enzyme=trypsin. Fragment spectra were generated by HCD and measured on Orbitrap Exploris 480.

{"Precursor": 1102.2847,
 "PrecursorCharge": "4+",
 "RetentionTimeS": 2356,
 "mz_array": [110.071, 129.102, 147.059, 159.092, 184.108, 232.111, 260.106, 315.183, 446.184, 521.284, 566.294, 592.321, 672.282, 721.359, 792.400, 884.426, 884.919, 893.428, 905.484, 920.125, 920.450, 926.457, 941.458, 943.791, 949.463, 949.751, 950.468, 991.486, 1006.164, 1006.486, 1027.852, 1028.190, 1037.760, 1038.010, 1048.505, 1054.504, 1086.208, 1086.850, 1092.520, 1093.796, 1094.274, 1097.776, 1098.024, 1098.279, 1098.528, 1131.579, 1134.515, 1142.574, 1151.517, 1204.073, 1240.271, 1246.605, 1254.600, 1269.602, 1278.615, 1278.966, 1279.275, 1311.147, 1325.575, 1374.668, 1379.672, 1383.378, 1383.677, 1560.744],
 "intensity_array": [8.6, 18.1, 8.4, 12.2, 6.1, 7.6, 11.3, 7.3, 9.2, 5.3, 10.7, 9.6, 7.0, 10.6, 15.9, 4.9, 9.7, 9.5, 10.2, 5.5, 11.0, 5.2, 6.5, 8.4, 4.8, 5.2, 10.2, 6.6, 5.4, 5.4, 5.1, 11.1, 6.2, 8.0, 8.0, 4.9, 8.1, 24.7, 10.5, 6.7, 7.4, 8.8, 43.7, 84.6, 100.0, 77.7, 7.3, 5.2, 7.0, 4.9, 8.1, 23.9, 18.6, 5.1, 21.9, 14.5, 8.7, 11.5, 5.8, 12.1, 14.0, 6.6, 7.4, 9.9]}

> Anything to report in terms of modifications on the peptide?
Yes. Reportable: propionamide on C10.

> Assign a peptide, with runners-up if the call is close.
QMWKDYEGIC[+71.0371]PIIHITNAQNQKYWQDPELAEAFQAR
Confidence: fairly confident, 85%
Lower-ranked matches: something unlisted, doubtful, 15%

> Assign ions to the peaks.
imm(H) 110.071
imm(W) 159.092
a2 232.111
b2 260.106
int(WK) 315.183
b3 446.184
y4 521.284
y10^2 566.294
y5 592.321
b5-NH3 672.282
y6 721.359
y7 792.400
b14-H2O^2 884.426
b14-NH3^2 884.919
b14^2 893.428
y8 905.484
y23^3 920.125
y15^2 926.457
b15-NH3^2 941.458
b23^3 949.463
b16-H2O^2 991.486
y26^3 1027.852
y26^3 isotope 1028.190
b17-H2O^2 1048.505
b26^3 1092.520
parent-H2O^4 1097.776
parent-NH3^4 1098.024
parent-NH3^4 isotope 1098.279
parent-NH3^4 2nd isotope 1098.528
y10 1131.579
y29^3 1142.574
b9 1151.517
y20^2 1204.073
y11 1246.605
y21^2 1254.600
b21-NH3^2 1269.602
y22^2 1311.147
b10 1325.575
y12 1374.668
y23^2 1379.672
y13 1560.744

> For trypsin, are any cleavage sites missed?
Yes, 2: after K4 and K22.

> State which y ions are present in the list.
y4, y5, y6, y7, y8, y10, y11, y12, y13, y15, y20, y21, y22, y23, y26 and y29.

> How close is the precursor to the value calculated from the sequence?
The error is +1.1 ppm, given a calculated m/z of 1102.2835.

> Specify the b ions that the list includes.
b2, b3, b9, b10, b14, b23 and b26.